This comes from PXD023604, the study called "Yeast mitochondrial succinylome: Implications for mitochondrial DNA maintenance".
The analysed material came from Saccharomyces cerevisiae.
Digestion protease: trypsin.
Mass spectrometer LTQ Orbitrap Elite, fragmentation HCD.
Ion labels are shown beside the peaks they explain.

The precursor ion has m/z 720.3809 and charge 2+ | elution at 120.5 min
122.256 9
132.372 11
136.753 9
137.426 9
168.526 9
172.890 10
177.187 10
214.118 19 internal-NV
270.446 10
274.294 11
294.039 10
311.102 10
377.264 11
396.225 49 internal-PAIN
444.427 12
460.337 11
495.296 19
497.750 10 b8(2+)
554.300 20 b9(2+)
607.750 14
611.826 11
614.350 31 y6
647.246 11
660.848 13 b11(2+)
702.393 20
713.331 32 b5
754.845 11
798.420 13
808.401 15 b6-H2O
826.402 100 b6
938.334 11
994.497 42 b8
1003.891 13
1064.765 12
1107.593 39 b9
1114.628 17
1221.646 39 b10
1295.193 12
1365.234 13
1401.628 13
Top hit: EHK(succ)FAIPAINVT
Confidence: fairly confident, 90%
Modified residues: succinylation on K3
Mass error: +1.1 ppm
Explained intensity: 55%
Backbone bonds with an ion: 6 of 11
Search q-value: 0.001
Organism: Saccharomyces cerevisiae
Neutral mass: 1438.747 Da
Cleavage: one end was not made by the enzyme
Order taken from the database: E1-A5, P7-A8